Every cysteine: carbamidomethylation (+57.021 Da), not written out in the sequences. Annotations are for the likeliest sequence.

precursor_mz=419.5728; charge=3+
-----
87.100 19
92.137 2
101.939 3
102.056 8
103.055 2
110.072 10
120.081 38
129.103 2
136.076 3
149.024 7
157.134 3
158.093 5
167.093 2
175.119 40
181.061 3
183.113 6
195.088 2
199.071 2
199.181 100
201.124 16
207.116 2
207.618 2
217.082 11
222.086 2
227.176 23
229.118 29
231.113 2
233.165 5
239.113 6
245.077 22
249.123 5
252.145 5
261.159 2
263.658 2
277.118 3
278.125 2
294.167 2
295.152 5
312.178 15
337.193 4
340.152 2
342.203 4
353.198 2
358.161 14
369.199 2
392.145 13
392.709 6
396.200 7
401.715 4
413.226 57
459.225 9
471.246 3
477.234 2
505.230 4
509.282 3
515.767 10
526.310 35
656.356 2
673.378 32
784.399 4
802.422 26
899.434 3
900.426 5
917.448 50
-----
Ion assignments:
175.119	y1+ +R
312.178	y2+ +H
413.226	y3+ +T
207.116	y3++
526.310	y4+ +I
263.658	y4++
673.378	y5+ +F
337.193	y5++
802.422	y6+ +E
401.715	y6++
917.448	y7+ +D
459.225	y7++
515.767	y8++ +I
227.176	b2+ +LL
158.093	y1-NH3+
294.167	y2-H2O+
295.152	y2-NH3+
396.200	y3-NH3+
509.282	y4-NH3+
656.356	y5-NH3+
392.709	y6-H2O++
899.434	y7-H2O+
900.426	y7-NH3+
199.181	a2+
201.124	internal ID-CO
217.082	internal DE-CO
229.118	internal ID
233.165	internal FI-CO
239.113	internal TH
245.077	internal DE
249.123	internal EF-CO
261.159	internal FI
277.118	internal EF
340.152	internal IDE-H2O
342.203	internal LID
358.161	internal IDE
392.145	internal DEF
471.246	internal LIDE
505.230	internal IDEF
102.056	imm. E
110.072	imm. H
120.081	imm. F
Putative IDs: {"LLIDEFITHR": "99%"}
Calculated mass: 1255.6925 Da | Precursor mass error: +3.3 ppm | Intensity explained: 89% | Bond coverage: 8 of 9 | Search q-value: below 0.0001 | Neutral mass: 1255.697 Da | Residues the ladder does not order: none

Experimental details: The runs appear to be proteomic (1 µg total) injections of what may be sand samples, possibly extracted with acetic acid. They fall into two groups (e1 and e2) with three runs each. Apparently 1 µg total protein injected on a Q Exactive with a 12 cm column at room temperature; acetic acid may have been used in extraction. The enzyme used for digestion was trypsin. The fragments were produced by HCD.